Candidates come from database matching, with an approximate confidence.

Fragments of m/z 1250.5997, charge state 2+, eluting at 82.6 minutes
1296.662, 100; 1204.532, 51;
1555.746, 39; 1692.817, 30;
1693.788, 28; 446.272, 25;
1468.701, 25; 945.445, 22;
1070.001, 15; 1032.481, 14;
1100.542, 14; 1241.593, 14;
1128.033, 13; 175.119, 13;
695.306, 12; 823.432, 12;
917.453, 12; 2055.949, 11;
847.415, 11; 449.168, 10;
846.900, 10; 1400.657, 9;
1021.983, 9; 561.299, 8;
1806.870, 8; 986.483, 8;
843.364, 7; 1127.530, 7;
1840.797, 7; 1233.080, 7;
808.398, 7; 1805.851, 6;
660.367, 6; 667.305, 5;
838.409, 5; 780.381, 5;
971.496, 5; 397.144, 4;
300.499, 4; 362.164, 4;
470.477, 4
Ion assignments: y1 = 175.12, b3 = 362.16, int. HSGD = 397.14, y4 = 446.27, int. DGLM(+31.99) = 449.17, y5 = 561.30, y6 = 660.37, b6 = 695.31, b7 = 808.40, y7 = 823.43, y15++ = 846.90, a8 = 917.45, b8 = 945.45, y8 = 986.48, b9 = 1032.48, y19++ = 1070.00, y9 = 1100.54, y20++ = 1127.53, y20++ iso1 = 1128.03, b11 = 1204.53, parent-H2O++ = 1241.59, y11 = 1296.66, b13 = 1400.66, y13 = 1468.70, y14 = 1555.75, y15 = 1692.82, y16 = 1805.85, b16 = 1840.80
Potential peptides:
1. FVDGLM(+31.99)IHSGDPVNYYVDTAVR (confidence 0.85)
2. something else (confidence 0.15)
Mods: dioxidation on M6; Chemical formula: C111H166N28O36S; Bond coverage: 14 of 21; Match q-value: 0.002; Protein: Small ribosomal subunit protein uS3 (RPS3, P23396); Position in protein: 152-173; Residues the ladder does not order: F1-V2, G4-M6, G10-D11, P12-V13, T19-V21

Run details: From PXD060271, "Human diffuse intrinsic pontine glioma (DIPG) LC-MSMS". The biological source of the sample is Homo sapiens. The proteins were cleaved with trypsin. Data were collected with HCD fragmentation on Q Exactive HF.